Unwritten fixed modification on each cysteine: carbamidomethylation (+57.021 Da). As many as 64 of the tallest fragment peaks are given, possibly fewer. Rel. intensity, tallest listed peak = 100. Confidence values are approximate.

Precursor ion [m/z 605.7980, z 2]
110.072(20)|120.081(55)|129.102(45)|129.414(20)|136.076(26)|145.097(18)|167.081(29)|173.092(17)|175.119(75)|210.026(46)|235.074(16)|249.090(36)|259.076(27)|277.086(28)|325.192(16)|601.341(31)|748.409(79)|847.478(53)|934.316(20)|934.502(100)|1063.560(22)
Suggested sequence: M(ox)ESVFNQAIR, confident, 99%
Modifications: oxidation on M1
Molecular formula: C51H83N15O17S
Precursor error: +0.2 ppm
Cleavages seen: 6 of 9
Order taken from the database: N6-I9
Fragment ions:
120.081 → imm(F)
175.119 → y1
249.090 → a2
259.076 → b2-H2O
277.086 → b2
601.341 → y5
748.409 → y6
847.478 → y7
934.502 → y8
1063.560 → y9

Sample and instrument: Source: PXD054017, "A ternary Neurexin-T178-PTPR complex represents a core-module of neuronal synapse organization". The study covers Mus musculus and Rattus norvegicus. Protease: trypsin.